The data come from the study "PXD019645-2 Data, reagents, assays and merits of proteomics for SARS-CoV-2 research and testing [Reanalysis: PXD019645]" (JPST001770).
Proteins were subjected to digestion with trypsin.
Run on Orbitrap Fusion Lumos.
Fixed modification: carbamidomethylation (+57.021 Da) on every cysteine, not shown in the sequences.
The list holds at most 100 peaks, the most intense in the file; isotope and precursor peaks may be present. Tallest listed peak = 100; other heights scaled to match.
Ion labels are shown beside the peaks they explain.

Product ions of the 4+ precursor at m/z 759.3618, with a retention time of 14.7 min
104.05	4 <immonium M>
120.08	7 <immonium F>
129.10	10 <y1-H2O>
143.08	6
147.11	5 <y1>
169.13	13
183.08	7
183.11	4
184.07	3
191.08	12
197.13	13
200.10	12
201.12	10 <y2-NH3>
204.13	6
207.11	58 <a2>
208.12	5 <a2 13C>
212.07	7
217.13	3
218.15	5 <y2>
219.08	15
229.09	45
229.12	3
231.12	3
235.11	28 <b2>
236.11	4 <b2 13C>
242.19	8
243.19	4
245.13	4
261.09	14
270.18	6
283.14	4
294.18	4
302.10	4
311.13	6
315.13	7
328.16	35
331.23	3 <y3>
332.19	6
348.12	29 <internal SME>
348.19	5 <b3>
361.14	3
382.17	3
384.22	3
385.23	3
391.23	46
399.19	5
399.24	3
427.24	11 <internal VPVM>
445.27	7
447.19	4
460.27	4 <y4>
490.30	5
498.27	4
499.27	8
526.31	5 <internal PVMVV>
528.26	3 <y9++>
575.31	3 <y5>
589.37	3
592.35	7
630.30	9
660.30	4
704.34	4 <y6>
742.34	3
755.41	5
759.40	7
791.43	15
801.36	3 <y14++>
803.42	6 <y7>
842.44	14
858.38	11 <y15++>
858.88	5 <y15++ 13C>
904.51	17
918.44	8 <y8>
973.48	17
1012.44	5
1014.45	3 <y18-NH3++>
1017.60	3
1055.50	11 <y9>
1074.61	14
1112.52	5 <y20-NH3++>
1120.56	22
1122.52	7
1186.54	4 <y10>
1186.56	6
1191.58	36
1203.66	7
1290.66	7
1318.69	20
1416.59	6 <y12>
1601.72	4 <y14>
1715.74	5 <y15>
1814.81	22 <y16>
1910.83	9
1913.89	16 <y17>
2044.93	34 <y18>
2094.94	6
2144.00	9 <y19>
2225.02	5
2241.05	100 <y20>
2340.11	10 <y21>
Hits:
1) SFISMEVPVMVVNGKDDMHDVEDELAK, 0.99
Modified residues: none
Theoretical neutral mass: 3033.4133 Da
Mass error: +1.6 ppm
Explained intensity: 44%
Bond coverage: 21 of 26
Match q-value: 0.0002